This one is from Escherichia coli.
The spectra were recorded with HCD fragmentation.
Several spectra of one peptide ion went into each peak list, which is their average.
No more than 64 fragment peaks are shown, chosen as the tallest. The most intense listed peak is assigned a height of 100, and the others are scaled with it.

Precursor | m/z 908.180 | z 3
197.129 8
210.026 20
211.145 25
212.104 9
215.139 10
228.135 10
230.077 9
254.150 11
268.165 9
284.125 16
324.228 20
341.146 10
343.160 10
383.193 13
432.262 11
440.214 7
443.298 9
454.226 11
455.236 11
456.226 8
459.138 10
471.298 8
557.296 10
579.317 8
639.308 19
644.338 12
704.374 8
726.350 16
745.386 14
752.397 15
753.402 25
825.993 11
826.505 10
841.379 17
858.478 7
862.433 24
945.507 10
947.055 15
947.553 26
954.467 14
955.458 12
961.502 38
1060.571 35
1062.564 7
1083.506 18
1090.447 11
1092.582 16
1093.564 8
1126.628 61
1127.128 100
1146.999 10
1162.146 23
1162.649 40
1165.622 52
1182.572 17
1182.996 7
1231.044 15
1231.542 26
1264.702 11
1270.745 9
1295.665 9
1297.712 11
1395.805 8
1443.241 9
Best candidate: KGTIAPFDLEVRPGEIVGLAGLLGSGR
P(correct): 60%
Other possibilities: something unlisted - 40%
Fragment matches: 1127.128 = y22++ M+1 | 1126.628 = y22++ | 1162.649 = y23++ M+1 | 947.553 = y19++ M+1 | 1162.146 = y23++ | 947.055 = y19++ | 825.993 = y17++ | 1297.712 = y26++ | 826.505 = y17++ M+1 | 443.298 = a5 | 471.298 = b5 | 1395.805 = y15